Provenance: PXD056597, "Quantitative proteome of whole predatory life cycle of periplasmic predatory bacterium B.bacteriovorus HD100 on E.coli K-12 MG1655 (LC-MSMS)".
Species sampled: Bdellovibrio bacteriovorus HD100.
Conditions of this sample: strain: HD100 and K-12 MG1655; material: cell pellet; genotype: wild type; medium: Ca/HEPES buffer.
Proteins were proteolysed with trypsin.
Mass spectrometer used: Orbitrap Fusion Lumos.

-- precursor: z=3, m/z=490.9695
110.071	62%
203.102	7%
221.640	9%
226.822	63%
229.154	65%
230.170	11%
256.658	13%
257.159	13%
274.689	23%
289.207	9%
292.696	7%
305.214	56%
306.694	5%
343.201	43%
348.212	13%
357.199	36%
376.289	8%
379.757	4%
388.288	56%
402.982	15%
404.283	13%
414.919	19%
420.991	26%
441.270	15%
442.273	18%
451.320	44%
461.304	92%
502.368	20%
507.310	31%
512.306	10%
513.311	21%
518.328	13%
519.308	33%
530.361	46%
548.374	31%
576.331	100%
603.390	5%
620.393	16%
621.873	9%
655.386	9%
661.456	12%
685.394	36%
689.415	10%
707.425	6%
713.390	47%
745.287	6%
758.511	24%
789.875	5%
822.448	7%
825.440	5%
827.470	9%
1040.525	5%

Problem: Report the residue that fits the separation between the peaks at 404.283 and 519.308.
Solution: A residue mass of 115.027, that of aspartate (D), matches the observed gap of 115.025.

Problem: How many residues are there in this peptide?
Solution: A total of 8 residues.

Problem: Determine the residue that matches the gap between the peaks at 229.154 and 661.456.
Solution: Between the peaks lies a gap of 432.302, matching lysine (K) with a TMTpro tag, for which the residue mass is 432.302.

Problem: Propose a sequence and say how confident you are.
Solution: (tmtpro)-VDGHPK(tmtpro)PI
P(correct): 99%

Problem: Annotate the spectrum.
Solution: immonium H 110.071, y2 229.154, tag ion 305.214, b4(2+) 357.199, a1 376.289, y4(2+) 379.757, b1 404.283, b2 519.308, b3 576.331, b6(2+) 621.873, y3 661.456, a4 685.394, b4 713.390, y4 758.511

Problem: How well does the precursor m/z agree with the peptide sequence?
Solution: The expected m/z is 490.9690, making the error +1.0 ppm.

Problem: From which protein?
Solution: Cytochrome c domain-containing protein (Bd3207, Q6MIF2), residues 573 to 580.

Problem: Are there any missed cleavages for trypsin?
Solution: Zero missed sites.

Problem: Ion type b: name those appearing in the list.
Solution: b1, b2, b3, b4 and b6.